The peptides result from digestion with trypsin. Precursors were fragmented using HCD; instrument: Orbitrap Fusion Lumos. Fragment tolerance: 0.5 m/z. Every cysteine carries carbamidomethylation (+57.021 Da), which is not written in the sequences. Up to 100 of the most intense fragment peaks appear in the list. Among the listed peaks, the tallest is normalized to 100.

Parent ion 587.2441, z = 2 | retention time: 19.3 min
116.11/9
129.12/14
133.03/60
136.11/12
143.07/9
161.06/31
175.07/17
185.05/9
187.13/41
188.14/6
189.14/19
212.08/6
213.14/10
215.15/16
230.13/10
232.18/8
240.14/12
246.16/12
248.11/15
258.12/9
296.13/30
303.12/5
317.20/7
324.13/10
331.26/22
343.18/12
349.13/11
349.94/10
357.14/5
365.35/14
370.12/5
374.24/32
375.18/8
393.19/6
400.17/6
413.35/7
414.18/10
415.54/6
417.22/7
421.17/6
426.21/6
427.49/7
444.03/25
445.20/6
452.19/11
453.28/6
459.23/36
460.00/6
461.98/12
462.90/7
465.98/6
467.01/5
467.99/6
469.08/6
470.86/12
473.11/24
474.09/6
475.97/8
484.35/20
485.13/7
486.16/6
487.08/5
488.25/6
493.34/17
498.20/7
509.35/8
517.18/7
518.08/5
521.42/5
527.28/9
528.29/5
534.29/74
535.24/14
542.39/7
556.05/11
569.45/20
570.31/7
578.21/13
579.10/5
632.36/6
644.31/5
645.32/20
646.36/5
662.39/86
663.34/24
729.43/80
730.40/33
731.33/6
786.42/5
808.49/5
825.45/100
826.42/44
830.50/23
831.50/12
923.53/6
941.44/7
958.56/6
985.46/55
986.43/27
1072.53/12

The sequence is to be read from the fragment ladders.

The precursor's neutral mass is 1172.474 Da, given m/z 587.2441 and charge 2+.

Start at 19.018 (water plus a proton) and follow the y series from the C-terminus:
y1 175.07: +156.05 = R
y2 246.16: +71.09 = A
y3 317.20: +71.04 = A
y4 374.24: +57.04 = G
y5 534.29: +160.05 = C(+57.02)
y6 662.39: +128.10 = K/Q
y7 825.45: +163.06 = Y
y8 985.46: +160.01 = C(+57.02)
y9 1072.53: +87.07 = S
Subtracting the last y ion from MH+: 100.95 = T

Here is the b series, read from the N-terminus and starting from a proton (1.007):
b2 189.14: +188.13 = a gap that may be G + M, or S + T (this step gives no order)
b3 349.13: +159.99 = C(+57.02)

With a calculated mass of 1172.470 Da, TSCYQCGAAR is the matched peptide. Caveat: nothing in these steps tells K from Q.

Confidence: high, 99%
Fragment ions:
mz,ion
175.07,y(1)
246.16,y(2)
317.20,y(3)
374.24,y(4)
534.29,y(5)
662.39,y(6)
825.45,y(7)
413.35,y(7)^2
985.46,y(8)
493.34,y(8)^2
1072.53,y(9)
189.14,b(2)
349.13,b(3)
357.14,y(4)-NH3
517.18,y(5)-NH3
644.31,y(6)-H2O
645.32,y(6)-NH3
808.49,y(7)-NH3
161.06,a(2)
578.21,precursor-H2O^2
136.11,Imm-Y
375.18,y(4) 13C
535.24,y(5) 13C
646.36,y(6)-NH3 13C
663.34,y(6) 13C
826.42,y(7) 13C
986.43,y(8) 13C